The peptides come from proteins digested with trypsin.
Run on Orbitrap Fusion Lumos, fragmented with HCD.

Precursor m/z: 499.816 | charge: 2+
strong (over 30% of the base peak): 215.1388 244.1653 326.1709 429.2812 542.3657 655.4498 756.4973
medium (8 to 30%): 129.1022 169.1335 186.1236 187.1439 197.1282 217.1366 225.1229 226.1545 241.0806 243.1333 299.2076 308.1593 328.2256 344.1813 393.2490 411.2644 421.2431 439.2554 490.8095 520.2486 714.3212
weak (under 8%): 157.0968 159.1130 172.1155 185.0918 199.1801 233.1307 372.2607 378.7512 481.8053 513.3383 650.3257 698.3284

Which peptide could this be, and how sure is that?
ELTLLGKPK
Posterior probability: 0.99
Lower-ranked matches: none

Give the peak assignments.
* 215.1388 = a2
* 542.3657 = y5
* 429.2812 = y4
* 756.4973 = y7
* 244.1653 = y2
* 326.1709 = b3-H2O
* 655.4498 = y6
* 129.1022 = y1-H2O
* 186.1236 = internal GK
* 243.1333 = b2
* 439.2554 = b4-H2O
* 299.2076 = internal LGK
* 344.1813 = b3
* 226.1545 = y2-H2O
* 490.8095 = precursor-H2O(2+)
* 225.1229 = b2-H2O
* 328.2256 = y6(2+)
* 372.2607 = y3
* 378.7512 = y7(2+)

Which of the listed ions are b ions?
b2 and b3.

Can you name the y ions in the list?
y2, y3, y4, y5, y6 and y7.

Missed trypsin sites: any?
The peptide contains none.